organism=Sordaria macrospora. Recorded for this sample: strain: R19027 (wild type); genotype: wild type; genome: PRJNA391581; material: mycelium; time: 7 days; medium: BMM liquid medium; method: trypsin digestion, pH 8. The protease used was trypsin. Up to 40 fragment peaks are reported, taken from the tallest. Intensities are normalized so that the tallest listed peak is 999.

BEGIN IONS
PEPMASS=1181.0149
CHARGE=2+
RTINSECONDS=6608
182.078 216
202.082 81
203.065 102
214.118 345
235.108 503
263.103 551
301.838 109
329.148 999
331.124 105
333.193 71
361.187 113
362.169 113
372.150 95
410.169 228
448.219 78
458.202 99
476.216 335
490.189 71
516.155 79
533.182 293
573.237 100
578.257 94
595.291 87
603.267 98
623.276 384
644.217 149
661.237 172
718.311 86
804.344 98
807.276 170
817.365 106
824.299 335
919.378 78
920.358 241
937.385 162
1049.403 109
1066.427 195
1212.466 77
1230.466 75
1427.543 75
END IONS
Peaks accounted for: 182.08 y1+, 329.15 y2+, 804.34 y7+, 203.07 b2+, 533.18 b5+, 661.24 b6+, 824.30 b7+, 937.39 b8+, 1066.43 b9+, 573.24 y4-H2O+, 516.16 b5-NH3+, 644.22 b6-NH3+, 807.28 b7-NH3+, 919.38 b8-H2O+, 920.36 b8-NH3+, 1049.40 b9-NH3+, 1212.47 b10-NH3+, 1427.54 b12-NH3+, 202.08 internal SN, 214.12 internal GGV, 235.11 internal FD-CO, 263.10 internal FD, 331.12 internal SNE, 361.19 internal GGVF, 362.17 internal VFD, 372.15 internal NEQ, 410.17 internal FDF
Plausible peptides: {"SDSNEQYLEYNTIGGVFDFY": 0.90}
Modified residues: none
Formula: C107H145N23O38
Precursor error: +1.3 ppm
Bonds covered: 9 of 19
Source protein: alpha-glucosidase (SMACR_08660, A0A8S8ZKC9)
Protein positions: 228-247
Residues the ladder does not order: S1-D2, S3-E5, Y10-I13, G14-D18